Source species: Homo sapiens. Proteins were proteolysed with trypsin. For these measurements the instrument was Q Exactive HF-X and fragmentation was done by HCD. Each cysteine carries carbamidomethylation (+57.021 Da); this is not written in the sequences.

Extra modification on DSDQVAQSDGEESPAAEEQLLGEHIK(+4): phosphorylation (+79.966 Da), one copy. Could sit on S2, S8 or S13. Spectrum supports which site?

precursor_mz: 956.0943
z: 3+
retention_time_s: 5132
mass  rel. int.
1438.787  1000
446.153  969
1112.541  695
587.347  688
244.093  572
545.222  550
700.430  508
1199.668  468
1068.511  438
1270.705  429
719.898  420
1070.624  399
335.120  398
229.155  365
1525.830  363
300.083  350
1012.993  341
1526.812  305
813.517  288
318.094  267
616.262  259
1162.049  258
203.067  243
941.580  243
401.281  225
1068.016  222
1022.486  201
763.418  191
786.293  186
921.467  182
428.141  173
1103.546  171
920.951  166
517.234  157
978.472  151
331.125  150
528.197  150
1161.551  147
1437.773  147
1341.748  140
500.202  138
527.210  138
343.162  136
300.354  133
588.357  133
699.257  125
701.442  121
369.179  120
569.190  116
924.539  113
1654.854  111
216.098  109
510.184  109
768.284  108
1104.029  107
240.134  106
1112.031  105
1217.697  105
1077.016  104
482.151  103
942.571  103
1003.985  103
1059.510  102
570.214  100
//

With the modification on S8 there is a fit to y14^2 at 763.418, y17^2 at 920.951 and y14 at 1525.830; with it on S13 there is not. For b3 at 318.094, b4 at 446.153 and b5 at 545.222, S8 gives a match and placement on S2 gives none. The modification resides on S8; written in full, DSDQVAQS(ph)DGEESPAAEEQLLGEHIK(+4).

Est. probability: 98%
What each peak is:
y13 1438.787
b4 446.153
y21-98^2 1112.541
y5 587.347
internal-DQ 244.093
b5 545.222
y6 700.430
y10 1199.668
y11 1270.705
y13^2 719.898
y9 1070.624
y14 1525.830
b3-18 300.083
y19-98^2 1012.993
y7 813.517
b3 318.094
b6 616.262
y22-98^2 1162.049
b2 203.067
y8 941.580
y3 401.281
y14^2 763.418
b4-18 428.141
y17^2 920.951
y18^2 978.472
internal-SDQ 331.125
b5-17 528.197
y12 1341.748
b5-18 527.210
internal-DQV 343.162
internal-PAAE 369.179
y8-17 924.539
y15 1654.854
internal-DQ-28 216.098
internal-PAA 240.134
y20-98^2 1077.016